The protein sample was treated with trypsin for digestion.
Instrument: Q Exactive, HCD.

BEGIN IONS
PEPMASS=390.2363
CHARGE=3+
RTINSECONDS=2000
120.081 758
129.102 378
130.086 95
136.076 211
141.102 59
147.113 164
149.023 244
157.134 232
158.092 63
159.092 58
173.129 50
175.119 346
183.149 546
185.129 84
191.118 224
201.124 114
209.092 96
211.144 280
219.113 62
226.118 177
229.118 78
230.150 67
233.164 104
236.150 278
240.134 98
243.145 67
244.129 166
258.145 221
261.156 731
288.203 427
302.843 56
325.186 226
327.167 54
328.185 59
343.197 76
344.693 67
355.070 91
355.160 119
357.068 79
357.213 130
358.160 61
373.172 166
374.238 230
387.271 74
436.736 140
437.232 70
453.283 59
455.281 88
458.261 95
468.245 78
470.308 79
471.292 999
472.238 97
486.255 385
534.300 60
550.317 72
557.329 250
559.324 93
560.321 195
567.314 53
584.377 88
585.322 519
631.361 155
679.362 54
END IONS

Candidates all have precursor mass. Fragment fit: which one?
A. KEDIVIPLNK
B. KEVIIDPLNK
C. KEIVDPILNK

A fits best.

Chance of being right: 99%
Peak labels: y_1 at 147.113, y_2 at 261.156, y_3 at 374.238, y_4 at 471.292, y_4(2+) at 236.150, y_5 at 584.377, b_2 at 258.145, b_3 at 373.172, b_4 at 486.255, b_5 at 585.322, y_1-H2O at 129.102, y_1-NH3 at 130.086, y_2-H2O at 243.145, y_2-NH3 at 244.129, y_3-NH3 at 357.213, y_4-H2O at 453.283, b_2-H2O at 240.134, b_3-H2O at 355.160, b_4-H2O at 468.245, b_5-H2O at 567.314, a_2 at 230.150, a_4 at 458.261, a_5 at 557.329, int PLN at 325.186, int DIV at 328.185, int EDI at 358.160